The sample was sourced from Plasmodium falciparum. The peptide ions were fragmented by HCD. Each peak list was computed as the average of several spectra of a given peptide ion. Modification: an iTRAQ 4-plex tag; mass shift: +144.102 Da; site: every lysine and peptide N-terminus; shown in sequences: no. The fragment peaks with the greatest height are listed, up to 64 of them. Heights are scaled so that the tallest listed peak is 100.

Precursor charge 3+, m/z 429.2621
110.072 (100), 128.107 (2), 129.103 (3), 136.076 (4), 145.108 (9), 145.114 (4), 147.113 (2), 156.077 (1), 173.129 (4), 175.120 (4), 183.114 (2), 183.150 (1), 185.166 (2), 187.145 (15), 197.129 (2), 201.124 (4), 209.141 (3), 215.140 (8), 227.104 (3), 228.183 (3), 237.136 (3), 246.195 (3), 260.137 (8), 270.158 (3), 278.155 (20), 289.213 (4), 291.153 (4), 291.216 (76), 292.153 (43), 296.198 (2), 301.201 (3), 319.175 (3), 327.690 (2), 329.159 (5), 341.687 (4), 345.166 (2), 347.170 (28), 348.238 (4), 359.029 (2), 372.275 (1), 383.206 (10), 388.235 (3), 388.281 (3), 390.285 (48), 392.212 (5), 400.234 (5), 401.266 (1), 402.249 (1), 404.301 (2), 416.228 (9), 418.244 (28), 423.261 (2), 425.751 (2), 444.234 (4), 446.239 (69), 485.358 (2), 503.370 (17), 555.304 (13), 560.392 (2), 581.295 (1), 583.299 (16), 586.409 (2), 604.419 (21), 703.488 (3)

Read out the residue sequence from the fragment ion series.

For precursor m/z 429.2621 and charge 3+: neutral mass 1284.764 Da.

y ladder, starting at 19.018 for water plus a proton, read from the C-terminus:
y1 291.216: +272.198 = K(+144.10)
y2 390.285: +99.069 = V
y3 503.370: +113.085 = L/I
y4 604.419: +101.049 = T
y5 703.488: +99.069 = V
What is left from the last y ion to MH+: 582.28 = a stretch that the mass alone does not identify

Stepping through the b ions from the N-terminus, beginning from a proton (1.007):
b1 260.137: +259.130 = D with the terminal +144.10
b2 347.170: +87.033 = S
b3 446.239: +99.069 = V
b4 583.299: +137.060 = H

The match is the peptide DSVHVTLVK. Its calculated mass is 1284.765 Da. Telling L from I takes more than these masses.

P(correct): 99%
Ions assigned: 110.07 (Imm-H), 145.11 (cleaved tag), 173.13 (internal VT-CO), 183.11 (internal VT-H2O), 187.15 (internal TL-CO), 197.13 (internal TL-H2O), 201.12 (internal VT), 209.14 (internal VH-CO), 215.14 (internal TL), 237.14 (internal VH), 260.14 (b1), 291.22 (y1), 292.15 (b4 2+), 319.18 (a2), 329.16 (b2-H2O), 341.69 (b5 2+), 347.17 (b2), 372.28 (y2-H2O), 383.21 (b6-H2O 2+), 390.29 (y2), 392.21 (b6 2+), 418.24 (a3), 423.26 (precursor-H2O 3+), 446.24 (b3), 485.36 (y3-H2O), 503.37 (y3), 555.30 (a4), 583.30 (b4), 586.41 (y4-H2O), 604.42 (y4), 703.49 (y5)